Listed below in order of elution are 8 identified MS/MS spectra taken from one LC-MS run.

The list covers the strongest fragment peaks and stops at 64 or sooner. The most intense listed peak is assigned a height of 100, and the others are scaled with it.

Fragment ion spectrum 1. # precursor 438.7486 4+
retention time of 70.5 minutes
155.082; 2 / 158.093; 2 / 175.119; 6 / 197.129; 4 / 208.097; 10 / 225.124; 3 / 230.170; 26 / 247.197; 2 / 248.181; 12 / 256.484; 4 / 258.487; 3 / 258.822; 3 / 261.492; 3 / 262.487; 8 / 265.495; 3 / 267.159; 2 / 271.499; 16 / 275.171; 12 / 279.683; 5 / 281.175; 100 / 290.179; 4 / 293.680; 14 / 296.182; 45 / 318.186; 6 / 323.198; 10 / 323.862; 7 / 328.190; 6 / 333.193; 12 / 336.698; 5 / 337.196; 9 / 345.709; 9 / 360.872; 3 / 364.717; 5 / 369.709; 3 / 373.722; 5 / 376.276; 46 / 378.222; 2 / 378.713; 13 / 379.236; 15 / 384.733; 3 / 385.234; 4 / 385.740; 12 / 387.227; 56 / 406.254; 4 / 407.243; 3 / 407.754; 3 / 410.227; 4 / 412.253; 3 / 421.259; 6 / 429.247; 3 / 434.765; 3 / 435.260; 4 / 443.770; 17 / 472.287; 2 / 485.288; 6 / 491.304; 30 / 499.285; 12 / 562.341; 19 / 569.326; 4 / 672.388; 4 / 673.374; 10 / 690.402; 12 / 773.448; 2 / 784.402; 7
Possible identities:
1. [TMT6plex]-RAESM[Oxidation]LQQADK[TMT6plex] selected as M+1, probability 0.90
Assigned peaks:
155.082; 2 = unknown / 158.093; 2 = unknown / 175.119; 6 = unknown / 197.129; 4 = unknown / 208.097; 10 = unknown / 225.124; 3 = unknown / 230.170; 26 = tag ion / 247.197; 2 = unknown / 248.181; 12 = unknown / 256.484; 4 = unknown / 258.487; 3 = unknown / 258.822; 3 = unknown / 261.492; 3 = unknown / 262.487; 8 = unknown / 265.495; 3 = unknown / 267.159; 2 = unknown / 271.499; 16 = unknown / 275.171; 12 = unknown / 279.683; 5 = unknown / 281.175; 100 = unknown / 290.179; 4 = unknown / 293.680; 14 = b3^2 / 296.182; 45 = unknown / 318.186; 6 = unknown / 323.198; 10 = unknown / 323.862; 7 = unknown / 328.190; 6 = b4-H2O^2 / 333.193; 12 = unknown / 336.698; 5 = y4-H2O^2 / 337.196; 9 = b4^2 / 345.709; 9 = unknown / 360.872; 3 = unknown / 364.717; 5 = unknown / 369.709; 3 = unknown / 373.722; 5 = unknown / 376.276; 46 = y1 / 378.222; 2 = unknown / 378.713; 13 = unknown / 379.236; 15 = unknown / 384.733; 3 = unknown / 385.234; 4 = unknown / 385.740; 12 = unknown / 387.227; 56 = unknown / 406.254; 4 = unknown / 407.243; 3 = unknown / 407.754; 3 = unknown / 410.227; 4 = unknown / 412.253; 3 = unknown / 421.259; 6 = unknown / 429.247; 3 = unknown / 434.765; 3 = unknown / 435.260; 4 = unknown / 443.770; 17 = unknown / 472.287; 2 = unknown / 485.288; 6 = unknown / 491.304; 30 = y2 / 499.285; 12 = unknown / 562.341; 19 = y3 / 569.326; 4 = b3-NH3 / 672.388; 4 = y4-H2O / 673.374; 10 = unknown / 690.402; 12 = y4 / 773.448; 2 = unknown / 784.402; 7 = unknown

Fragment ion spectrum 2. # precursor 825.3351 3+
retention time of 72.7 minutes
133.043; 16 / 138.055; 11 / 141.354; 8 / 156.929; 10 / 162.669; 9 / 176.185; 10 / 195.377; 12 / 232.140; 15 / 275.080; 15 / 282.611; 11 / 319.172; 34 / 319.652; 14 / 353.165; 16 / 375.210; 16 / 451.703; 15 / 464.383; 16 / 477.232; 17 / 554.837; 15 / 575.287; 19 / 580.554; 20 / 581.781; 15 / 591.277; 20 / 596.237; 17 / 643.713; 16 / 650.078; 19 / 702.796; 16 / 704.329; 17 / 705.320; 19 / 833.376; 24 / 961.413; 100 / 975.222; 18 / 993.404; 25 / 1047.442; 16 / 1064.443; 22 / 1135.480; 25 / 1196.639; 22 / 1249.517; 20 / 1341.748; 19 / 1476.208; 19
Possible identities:
1. [TMT6plex]-SC[Carbamidomethyl]NNQC[Carbamidomethyl]AC[Carbamidomethyl]NSSPC[Carbamidomethyl]EQQSGR selected as M+1, probability 0.99
Assigned peaks:
133.043; 16 = Imm-C(cam) / 138.055; 11 = unknown / 141.354; 8 = unknown / 156.929; 10 = unknown / 162.669; 9 = unknown / 176.185; 10 = unknown / 195.377; 12 = unknown / 232.140; 15 = y2 / 275.080; 15 = int. C[Carbamidomethyl]N / 282.611; 11 = unknown / 319.172; 34 = y3 / 319.652; 14 = unknown / 353.165; 16 = unknown / 375.210; 16 = unknown / 451.703; 15 = unknown / 464.383; 16 = unknown / 477.232; 17 = b2 / 554.837; 15 = unknown / 575.287; 19 = y5 / 580.554; 20 = unknown / 581.781; 15 = unknown / 591.277; 20 = b3 / 596.237; 17 = unknown / 643.713; 16 = unknown / 650.078; 19 = unknown / 702.796; 16 = unknown / 704.329; 17 = y6 / 705.320; 19 = b4 / 833.376; 24 = b5 / 961.413; 100 = y8 / 975.222; 18 = unknown / 993.404; 25 = b6 / 1047.442; 16 = unknown / 1064.443; 22 = b7 / 1135.480; 25 = y10 / 1196.639; 22 = unknown / 1249.517; 20 = y11 / 1341.748; 19 = unknown / 1476.208; 19 = unknown

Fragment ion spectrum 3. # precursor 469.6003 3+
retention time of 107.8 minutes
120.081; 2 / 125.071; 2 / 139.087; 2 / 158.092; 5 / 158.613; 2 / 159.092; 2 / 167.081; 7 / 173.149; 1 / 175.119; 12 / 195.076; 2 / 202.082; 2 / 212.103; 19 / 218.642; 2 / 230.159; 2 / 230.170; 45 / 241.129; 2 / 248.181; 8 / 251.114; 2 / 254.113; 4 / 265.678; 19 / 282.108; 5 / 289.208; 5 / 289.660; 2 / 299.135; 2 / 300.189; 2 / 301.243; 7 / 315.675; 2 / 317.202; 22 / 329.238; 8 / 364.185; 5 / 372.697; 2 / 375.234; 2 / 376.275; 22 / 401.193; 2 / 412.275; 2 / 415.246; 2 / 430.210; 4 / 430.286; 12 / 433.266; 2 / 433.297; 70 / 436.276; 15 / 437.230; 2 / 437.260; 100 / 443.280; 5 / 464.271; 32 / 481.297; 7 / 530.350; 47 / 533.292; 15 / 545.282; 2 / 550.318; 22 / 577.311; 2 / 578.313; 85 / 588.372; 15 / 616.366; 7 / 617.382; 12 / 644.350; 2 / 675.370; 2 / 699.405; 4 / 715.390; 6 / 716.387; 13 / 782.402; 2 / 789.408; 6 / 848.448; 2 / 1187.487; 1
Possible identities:
1. [TMT6plex]-SFNPNSPGK[TMT6plex] selected as M+1, probability 0.99
Assigned peaks:
120.081; 2 = Imm-F / 125.071; 2 = unknown / 139.087; 2 = unknown / 158.092; 5 = unknown / 158.613; 2 = unknown / 159.092; 2 = unknown / 167.081; 7 = unknown / 173.149; 1 = unknown / 175.119; 12 = unknown / 195.076; 2 = unknown / 202.082; 2 = int. NS / 212.103; 19 = int. NP / 218.642; 2 = unknown / 230.159; 2 = unknown / 230.170; 45 = tag ion / 241.129; 2 = unknown / 248.181; 8 = unknown / 251.114; 2 = unknown / 254.113; 4 = unknown / 265.678; 19 = y3^2 / 282.108; 5 = unknown / 289.208; 5 = a1 / 289.660; 2 = unknown / 299.135; 2 = int. PNS / 300.189; 2 = y4-H2O^2 / 301.243; 7 = unknown / 315.675; 2 = unknown / 317.202; 22 = b1 / 329.238; 8 = unknown / 364.185; 5 = unknown / 372.697; 2 = unknown / 375.234; 2 = unknown / 376.275; 22 = y1 / 401.193; 2 = unknown / 412.275; 2 = unknown / 415.246; 2 = unknown / 430.210; 4 = unknown / 430.286; 12 = unknown / 433.266; 2 = unknown / 433.297; 70 = y2 / 436.276; 15 = a2 / 437.230; 2 = unknown / 437.260; 100 = unknown / 443.280; 5 = unknown / 464.271; 32 = b2 / 481.297; 7 = unknown / 530.350; 47 = y3 / 533.292; 15 = unknown / 545.282; 2 = unknown / 550.318; 22 = a3 / 577.311; 2 = unknown / 578.313; 85 = b3 / 588.372; 15 = unknown / 616.366; 7 = unknown / 617.382; 12 = y4 / 644.350; 2 = unknown / 675.370; 2 = b4 / 699.405; 4 = unknown / 715.390; 6 = unknown / 716.387; 13 = unknown / 782.402; 2 = unknown / 789.408; 6 = b5 / 848.448; 2 = unknown / 1187.487; 1 = unknown

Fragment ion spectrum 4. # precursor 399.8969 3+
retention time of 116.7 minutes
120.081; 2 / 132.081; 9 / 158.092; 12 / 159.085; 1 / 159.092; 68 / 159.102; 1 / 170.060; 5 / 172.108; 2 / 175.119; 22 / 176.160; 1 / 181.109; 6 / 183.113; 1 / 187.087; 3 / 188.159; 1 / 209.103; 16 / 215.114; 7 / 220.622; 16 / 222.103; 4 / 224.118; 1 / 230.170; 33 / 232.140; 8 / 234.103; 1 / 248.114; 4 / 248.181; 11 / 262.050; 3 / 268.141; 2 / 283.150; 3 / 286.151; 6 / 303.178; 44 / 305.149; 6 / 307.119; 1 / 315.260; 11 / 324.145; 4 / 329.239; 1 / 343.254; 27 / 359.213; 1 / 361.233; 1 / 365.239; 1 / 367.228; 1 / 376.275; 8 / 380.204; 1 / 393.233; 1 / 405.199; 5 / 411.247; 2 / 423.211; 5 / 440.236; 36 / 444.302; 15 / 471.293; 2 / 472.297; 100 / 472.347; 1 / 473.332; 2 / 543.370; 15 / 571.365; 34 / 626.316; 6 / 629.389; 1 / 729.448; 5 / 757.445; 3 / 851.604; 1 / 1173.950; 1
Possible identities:
1. [TMT6plex]-LEVWHAGR selected as M+1, probability 0.99
Assigned peaks:
120.081; 2 = unknown / 132.081; 9 = unknown / 158.092; 12 = y1-NH3 / 159.085; 1 = unknown / 159.092; 68 = Imm-W / 159.102; 1 = unknown / 170.060; 5 = unknown / 172.108; 2 = unknown / 175.119; 22 = y1 / 176.160; 1 = unknown / 181.109; 6 = int. HA-CO / 183.113; 1 = unknown / 187.087; 3 = unknown / 188.159; 1 = unknown / 209.103; 16 = int. HA / 215.114; 7 = y2-NH3 / 220.622; 16 = y4^2 / 222.103; 4 = unknown / 224.118; 1 = unknown / 230.170; 33 = tag ion / 232.140; 8 = y2 / 234.103; 1 = unknown / 248.114; 4 = unknown / 248.181; 11 = unknown / 262.050; 3 = unknown / 268.141; 2 = unknown / 283.150; 3 = unknown / 286.151; 6 = y3-NH3 / 303.178; 44 = y3 / 305.149; 6 = y5-NH3^2 / 307.119; 1 = unknown / 315.260; 11 = a1 / 324.145; 4 = int. WH / 329.239; 1 = unknown / 343.254; 27 = b1 / 359.213; 1 = unknown / 361.233; 1 = unknown / 365.239; 1 = unknown / 367.228; 1 = unknown / 376.275; 8 = unknown / 380.204; 1 = unknown / 393.233; 1 = unknown / 405.199; 5 = unknown / 411.247; 2 = unknown / 423.211; 5 = y4-NH3 / 440.236; 36 = y4 / 444.302; 15 = a2 / 471.293; 2 = unknown / 472.297; 100 = b2 / 472.347; 1 = unknown / 473.332; 2 = unknown / 543.370; 15 = a3 / 571.365; 34 = b3 / 626.316; 6 = y5 / 629.389; 1 = unknown / 729.448; 5 = a4 / 757.445; 3 = b4 / 851.604; 1 = unknown / 1173.950; 1 = unknown

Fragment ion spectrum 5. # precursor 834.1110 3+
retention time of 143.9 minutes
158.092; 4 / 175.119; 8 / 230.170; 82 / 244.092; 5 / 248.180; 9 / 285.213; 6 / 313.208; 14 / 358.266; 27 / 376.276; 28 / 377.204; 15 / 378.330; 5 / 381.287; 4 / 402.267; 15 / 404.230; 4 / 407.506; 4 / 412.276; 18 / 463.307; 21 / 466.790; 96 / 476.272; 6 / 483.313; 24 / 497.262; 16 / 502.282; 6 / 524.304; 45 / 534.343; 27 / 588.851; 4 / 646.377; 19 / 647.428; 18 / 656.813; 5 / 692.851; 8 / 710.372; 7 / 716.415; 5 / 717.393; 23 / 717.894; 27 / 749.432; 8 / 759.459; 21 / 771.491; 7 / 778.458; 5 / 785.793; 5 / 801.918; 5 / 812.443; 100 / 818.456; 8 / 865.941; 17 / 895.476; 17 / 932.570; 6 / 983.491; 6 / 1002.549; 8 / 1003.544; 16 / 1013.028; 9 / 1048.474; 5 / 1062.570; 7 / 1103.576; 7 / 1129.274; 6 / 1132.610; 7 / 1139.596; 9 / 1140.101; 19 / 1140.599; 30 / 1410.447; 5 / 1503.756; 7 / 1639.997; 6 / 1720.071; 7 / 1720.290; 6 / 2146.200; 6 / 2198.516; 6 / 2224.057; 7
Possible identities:
1. [TMT6plex]-M[Oxidation]VAYLQDSALDDERLASK[TMT6plex] selected as M+1, probability 0.99
Assigned peaks:
158.092; 4 = unknown / 175.119; 8 = unknown / 230.170; 82 = tag ion / 244.092; 5 = unknown / 248.180; 9 = unknown / 285.213; 6 = unknown / 313.208; 14 = unknown / 358.266; 27 = y1-H2O / 376.276; 28 = y1 / 377.204; 15 = b1 / 378.330; 5 = unknown / 381.287; 4 = unknown / 402.267; 15 = y5^2 / 404.230; 4 = unknown / 407.506; 4 = unknown / 412.276; 18 = b2-CH4SO / 463.307; 21 = y2 / 466.790; 96 = y6^2 / 476.272; 6 = b2 / 483.313; 24 = b3-CH4SO / 497.262; 16 = unknown / 502.282; 6 = unknown / 524.304; 45 = y7^2 / 534.343; 27 = y3 / 588.851; 4 = unknown / 646.377; 19 = b4-CH4SO / 647.428; 18 = y4 / 656.813; 5 = unknown / 692.851; 8 = unknown / 710.372; 7 = b4 / 716.415; 5 = unknown / 717.393; 23 = y11^2 / 717.894; 27 = y11^2+i / 749.432; 8 = unknown / 759.459; 21 = b5-CH4SO / 771.491; 7 = unknown / 778.458; 5 = unknown / 785.793; 5 = unknown / 801.918; 5 = unknown / 812.443; 100 = precursor-CH4SO^3 / 818.456; 8 = unknown / 865.941; 17 = unknown / 895.476; 17 = y14^2 / 932.570; 6 = y6 / 983.491; 6 = b15^2 / 1002.549; 8 = b7-CH4SO / 1003.544; 16 = b7-CH4SO+i / 1013.028; 9 = unknown / 1048.474; 5 = unknown / 1062.570; 7 = unknown / 1103.576; 7 = unknown / 1129.274; 6 = unknown / 1132.610; 7 = unknown / 1139.596; 9 = unknown / 1140.101; 19 = unknown / 1140.599; 30 = unknown / 1410.447; 5 = unknown / 1503.756; 7 = b12-CH4SO / 1639.997; 6 = unknown / 1720.071; 7 = unknown / 1720.290; 6 = unknown / 2146.200; 6 = unknown / 2198.516; 6 = unknown / 2224.057; 7 = unknown

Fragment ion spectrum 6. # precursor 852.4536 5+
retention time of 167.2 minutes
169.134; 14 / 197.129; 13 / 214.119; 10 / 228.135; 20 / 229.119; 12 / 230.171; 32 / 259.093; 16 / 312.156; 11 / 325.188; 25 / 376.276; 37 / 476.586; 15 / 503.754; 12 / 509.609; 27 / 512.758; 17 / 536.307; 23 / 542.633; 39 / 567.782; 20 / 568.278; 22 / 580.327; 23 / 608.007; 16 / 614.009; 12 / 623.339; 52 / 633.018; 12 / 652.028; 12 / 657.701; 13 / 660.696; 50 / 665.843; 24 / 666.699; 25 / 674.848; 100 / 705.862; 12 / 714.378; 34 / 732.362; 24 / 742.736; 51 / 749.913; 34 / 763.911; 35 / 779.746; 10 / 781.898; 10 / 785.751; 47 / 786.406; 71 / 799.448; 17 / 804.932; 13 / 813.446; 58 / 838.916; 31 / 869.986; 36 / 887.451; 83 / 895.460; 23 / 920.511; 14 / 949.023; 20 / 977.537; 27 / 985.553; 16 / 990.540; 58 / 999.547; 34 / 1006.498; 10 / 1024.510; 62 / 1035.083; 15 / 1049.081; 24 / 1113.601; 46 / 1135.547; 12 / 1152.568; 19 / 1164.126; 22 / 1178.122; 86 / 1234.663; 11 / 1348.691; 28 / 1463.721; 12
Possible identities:
1. [TMT6plex]-ALERREEEANVVLTGTVEEILNVDPVQHTYSC[Carbamidomethyl]K[TMT6plex] selected as M+1, probability 0.99
Assigned peaks:
169.134; 14 = int. PV-CO / 197.129; 13 = int. PV / 214.119; 10 = int. NV / 228.135; 20 = int. LN / 229.119; 12 = int. VE / 230.171; 32 = tag ion / 259.093; 16 = int. EE / 312.156; 11 = int. VDP / 325.188; 25 = int. PVQ / 376.276; 37 = y1 / 476.586; 15 = b10^3 / 503.754; 12 = y6-H2O^2 / 509.609; 27 = b11^3 / 512.758; 17 = y6^2 / 536.307; 23 = y2 / 542.633; 39 = b12^3 / 567.782; 20 = y7-H2O^2 / 568.278; 22 = y7-NH3^2 / 580.327; 23 = b13^3 / 608.007; 16 = unknown / 614.009; 12 = b14^3 / 623.339; 52 = y3 / 633.018; 12 = b15^3 / 652.028; 12 = unknown / 657.701; 13 = unknown / 660.696; 50 = unknown / 665.843; 24 = y9-H2O^2 / 666.699; 25 = b16^3 / 674.848; 100 = y9^2 / 705.862; 12 = b10-NH3^2 / 714.378; 34 = b10^2 / 732.362; 24 = y10^2 / 742.736; 51 = b18^3 / 749.913; 34 = unknown / 763.911; 35 = b11^2 / 779.746; 10 = unknown / 781.898; 10 = y11^2 / 785.751; 47 = b19^3 / 786.406; 71 = y4 / 799.448; 17 = unknown / 804.932; 13 = b12-NH3^2 / 813.446; 58 = b12^2 / 838.916; 31 = y12^2 / 869.986; 36 = b13^2 / 887.451; 83 = y5 / 895.460; 23 = y13^2 / 920.511; 14 = b14^2 / 949.023; 20 = b15^2 / 977.537; 27 = unknown / 985.553; 16 = unknown / 990.540; 58 = b16-H2O^2 / 999.547; 34 = b16^2 / 1006.498; 10 = y6-H2O / 1024.510; 62 = y6 / 1035.083; 15 = unknown / 1049.081; 24 = b17^2 / 1113.601; 46 = unknown / 1135.547; 12 = y7-NH3 / 1152.568; 19 = y7 / 1164.126; 22 = unknown / 1178.122; 86 = b19^2 / 1234.663; 11 = b20^2 / 1348.691; 28 = y9 / 1463.721; 12 = y10

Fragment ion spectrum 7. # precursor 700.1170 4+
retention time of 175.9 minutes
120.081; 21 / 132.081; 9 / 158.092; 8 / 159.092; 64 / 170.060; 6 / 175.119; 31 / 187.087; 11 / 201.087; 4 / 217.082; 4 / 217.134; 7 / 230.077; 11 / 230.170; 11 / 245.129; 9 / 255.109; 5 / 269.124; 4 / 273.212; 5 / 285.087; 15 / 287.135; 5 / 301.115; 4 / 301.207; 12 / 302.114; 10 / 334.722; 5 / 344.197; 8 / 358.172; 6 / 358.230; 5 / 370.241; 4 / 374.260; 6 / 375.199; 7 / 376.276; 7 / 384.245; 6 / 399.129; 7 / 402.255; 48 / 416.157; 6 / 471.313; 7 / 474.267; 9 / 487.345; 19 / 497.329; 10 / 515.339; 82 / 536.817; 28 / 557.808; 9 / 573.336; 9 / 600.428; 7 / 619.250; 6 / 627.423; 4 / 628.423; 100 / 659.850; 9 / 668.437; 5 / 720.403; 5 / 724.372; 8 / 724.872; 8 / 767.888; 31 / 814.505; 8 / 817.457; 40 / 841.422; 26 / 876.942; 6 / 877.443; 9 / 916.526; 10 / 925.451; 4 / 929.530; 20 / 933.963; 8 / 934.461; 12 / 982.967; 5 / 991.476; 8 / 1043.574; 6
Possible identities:
1. [TMT6plex]-ATILWDNAFSEMDRVPFVVAER selected as M+2, probability 0.99
Assigned peaks:
120.081; 21 = Imm-F / 132.081; 9 = unknown / 158.092; 8 = y1-NH3 / 159.092; 64 = Imm-W / 170.060; 6 = unknown / 175.119; 31 = y1 / 187.087; 11 = unknown / 201.087; 4 = int. AE / 217.082; 4 = int. SE / 217.134; 7 = int. PF-CO / 230.077; 11 = int. DN / 230.170; 11 = tag ion / 245.129; 9 = int. PF / 255.109; 5 = unknown / 269.124; 4 = unknown / 273.212; 5 = a1 / 285.087; 15 = unknown / 287.135; 5 = y2-NH3 / 301.115; 4 = int. DNA / 301.207; 12 = b1 / 302.114; 10 = int. WD / 334.722; 5 = unknown / 344.197; 8 = int. VPF / 358.172; 6 = y3-NH3 / 358.230; 5 = unknown / 370.241; 4 = unknown / 374.260; 6 = a2 / 375.199; 7 = y3 / 376.276; 7 = unknown / 384.245; 6 = b2-H2O / 399.129; 7 = unknown / 402.255; 48 = b2 / 416.157; 6 = int. WDN / 471.313; 7 = unknown / 474.267; 9 = y4 / 487.345; 19 = a3 / 497.329; 10 = b3-H2O / 515.339; 82 = b3 / 536.817; 28 = y9^2 / 557.808; 9 = unknown / 573.336; 9 = y5 / 600.428; 7 = a4 / 619.250; 6 = unknown / 627.423; 4 = unknown / 628.423; 100 = b4 / 659.850; 9 = y11^2 / 668.437; 5 = unknown / 720.403; 5 = y6 / 724.372; 8 = y12^2 / 724.872; 8 = y12^2+i / 767.888; 31 = y13^2 / 814.505; 8 = b5 / 817.457; 40 = y7 / 841.422; 26 = y14^2 / 876.942; 6 = y15^2 / 877.443; 9 = y15^2+i / 916.526; 10 = y8 / 925.451; 4 = y16-NH3^2 / 929.530; 20 = b6 / 933.963; 8 = y16^2 / 934.461; 12 = y16^2+i / 982.967; 5 = y17-NH3^2 / 991.476; 8 = y17^2 / 1043.574; 6 = b7

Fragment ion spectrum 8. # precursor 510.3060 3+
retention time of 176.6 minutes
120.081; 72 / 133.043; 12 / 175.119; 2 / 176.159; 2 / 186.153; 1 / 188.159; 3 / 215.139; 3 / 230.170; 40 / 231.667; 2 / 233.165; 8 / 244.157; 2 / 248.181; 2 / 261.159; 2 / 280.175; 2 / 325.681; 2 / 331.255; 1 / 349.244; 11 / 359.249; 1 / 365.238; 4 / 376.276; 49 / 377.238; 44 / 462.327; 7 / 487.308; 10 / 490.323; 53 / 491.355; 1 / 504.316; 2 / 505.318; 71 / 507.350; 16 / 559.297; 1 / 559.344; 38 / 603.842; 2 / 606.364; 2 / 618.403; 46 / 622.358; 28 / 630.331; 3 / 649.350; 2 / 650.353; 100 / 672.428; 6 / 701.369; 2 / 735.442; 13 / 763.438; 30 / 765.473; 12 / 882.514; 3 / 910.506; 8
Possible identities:
1. [TMT6plex]-FLC[Carbamidomethyl]IFLEK[TMT6plex] selected as M+1, probability 0.99
Assigned peaks:
120.081; 72 = Imm-F / 133.043; 12 = Imm-C(cam) / 175.119; 2 = unknown / 176.159; 2 = unknown / 186.153; 1 = unknown / 188.159; 3 = unknown / 215.139; 3 = unknown / 230.170; 40 = tag ion / 231.667; 2 = unknown / 233.165; 8 = int. IF-CO / 244.157; 2 = y2-H2O^2 / 248.181; 2 = unknown / 261.159; 2 = int. IF / 280.175; 2 = unknown / 325.681; 2 = unknown / 331.255; 1 = unknown / 349.244; 11 = a1 / 359.249; 1 = y1-NH3 / 365.238; 4 = unknown / 376.276; 49 = y1 / 377.238; 44 = b1 / 462.327; 7 = a2 / 487.308; 10 = y2-H2O / 490.323; 53 = b2 / 491.355; 1 = unknown / 504.316; 2 = unknown / 505.318; 71 = y2 / 507.350; 16 = unknown / 559.297; 1 = unknown / 559.344; 38 = unknown / 603.842; 2 = unknown / 606.364; 2 = unknown / 618.403; 46 = y3 / 622.358; 28 = a3 / 630.331; 3 = unknown / 649.350; 2 = unknown / 650.353; 100 = b3 / 672.428; 6 = unknown / 701.369; 2 = unknown / 735.442; 13 = a4 / 763.438; 30 = b4 / 765.473; 12 = y4 / 882.514; 3 = a5 / 910.506; 8 = b5

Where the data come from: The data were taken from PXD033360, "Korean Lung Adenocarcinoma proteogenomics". The sample originates from Homo sapiens. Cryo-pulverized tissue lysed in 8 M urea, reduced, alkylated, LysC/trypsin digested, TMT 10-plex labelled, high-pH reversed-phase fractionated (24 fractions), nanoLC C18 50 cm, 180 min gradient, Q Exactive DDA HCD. The sample: material: lung tissue; clinical group: never-smoker lung adenocarcinoma without EGFR or ALK alteration; extract: tryptic peptides, high-pH reversed-phase fraction, global proteome; fraction: 8. The proteins underwent trypsin digestion. Instrument used: Q Exactive. Fragmentation used: HCD.